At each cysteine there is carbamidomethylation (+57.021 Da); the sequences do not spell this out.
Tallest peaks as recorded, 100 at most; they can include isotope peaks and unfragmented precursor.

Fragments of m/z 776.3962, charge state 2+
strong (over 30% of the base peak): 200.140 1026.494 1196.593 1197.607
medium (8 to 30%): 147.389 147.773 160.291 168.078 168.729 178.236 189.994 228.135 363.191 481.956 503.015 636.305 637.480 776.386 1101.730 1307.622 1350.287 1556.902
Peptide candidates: {"NIQGLYNLCLTDK": "90%"}
Modifications: only the fixed ones; Molecular formula: C67H110N18O22S; Error: +1.0 ppm; Share of listed intensity explained: 53%
Ion assignments: 200.140 a_2, 228.135 b_2, 363.191 y_3, 636.305 y_5, 1026.494 y_8, 1196.593 y_10, 1307.622 y_11-NH3

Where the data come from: Organisms in this study: Spodoptera frugiperda and Trichoplusia ni. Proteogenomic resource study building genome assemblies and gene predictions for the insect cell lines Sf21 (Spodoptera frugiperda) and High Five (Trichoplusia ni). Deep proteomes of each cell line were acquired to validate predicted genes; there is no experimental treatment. Recorded for this sample: strain: High Five; material: cells; extract: tryptic peptides, high pH reversed-phase prefractionated; method: MaxQuant Andromeda peak list, HCD FTMS. Protease used: trypsin. Processing: isotope clusters collapsed and converted to charge 1; other peaks left as measured.